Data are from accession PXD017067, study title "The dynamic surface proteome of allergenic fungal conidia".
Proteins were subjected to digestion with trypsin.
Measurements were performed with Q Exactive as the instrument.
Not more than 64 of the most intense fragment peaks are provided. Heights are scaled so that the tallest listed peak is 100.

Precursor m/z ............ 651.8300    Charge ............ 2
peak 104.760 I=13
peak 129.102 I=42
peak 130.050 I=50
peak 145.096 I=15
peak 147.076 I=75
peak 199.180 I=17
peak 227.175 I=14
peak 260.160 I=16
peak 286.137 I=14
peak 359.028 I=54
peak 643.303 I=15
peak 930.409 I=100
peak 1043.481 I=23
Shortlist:
#1 ERIEDATDLLQ (fairly high)
Mods: none
Formula: C54H91N15O22
Monoisotopic mass: 1301.6463 Da
Precursor mass error: -0.7 ppm
Matched intensity: 64%
Bonds covered: 4 of 10
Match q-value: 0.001
From protein: Glutamate carboxypeptidase, putative (AFUA_1G03740, Q4WK46)
Position in protein: 764-774
Order taken from the database: E1-D5, A6-D8
Peak assignments: 130.05 y_1-17 | 147.08 y_1 | 199.18 LL-28 internal | 227.18 LL internal | 260.16 y_2 | 643.30 b_5 | 930.41 b_8